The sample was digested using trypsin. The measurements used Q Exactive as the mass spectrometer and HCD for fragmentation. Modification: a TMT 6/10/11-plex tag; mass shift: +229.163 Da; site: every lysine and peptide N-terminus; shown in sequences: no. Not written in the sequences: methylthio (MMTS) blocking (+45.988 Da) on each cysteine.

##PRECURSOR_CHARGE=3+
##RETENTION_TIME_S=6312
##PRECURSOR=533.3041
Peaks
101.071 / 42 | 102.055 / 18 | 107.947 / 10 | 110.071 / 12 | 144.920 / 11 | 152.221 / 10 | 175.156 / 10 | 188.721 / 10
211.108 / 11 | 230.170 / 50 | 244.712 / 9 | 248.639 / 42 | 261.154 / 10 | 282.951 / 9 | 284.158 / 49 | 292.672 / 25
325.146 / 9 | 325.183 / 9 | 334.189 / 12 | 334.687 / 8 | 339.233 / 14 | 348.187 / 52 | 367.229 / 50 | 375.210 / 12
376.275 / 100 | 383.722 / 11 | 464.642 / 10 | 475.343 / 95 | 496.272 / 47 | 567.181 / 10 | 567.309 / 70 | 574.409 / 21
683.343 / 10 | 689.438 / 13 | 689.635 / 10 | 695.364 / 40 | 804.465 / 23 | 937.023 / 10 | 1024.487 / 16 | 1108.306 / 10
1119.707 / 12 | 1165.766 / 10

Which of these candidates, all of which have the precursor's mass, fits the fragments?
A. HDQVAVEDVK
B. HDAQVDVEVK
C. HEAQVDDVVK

C (HEAQVDDVVK). Matched b and y fragment ions: 3 for A, 3 for B and 13 for C.

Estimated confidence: very high
Matched peaks: 376.275 [y1], 475.343 [y2], 574.409 [y3], 689.438 [y4], 804.465 [y5], 367.229 [b1], 496.272 [b2], 248.639 [b2++], 567.309 [b3], 284.158 [b3++], 695.364 [b4], 348.187 [b4++], 1024.487 [b7], 339.233 [a1], 101.071 [immonium Q], 102.055 [immonium E], 110.071 [immonium H], 230.170 [cleaved tag]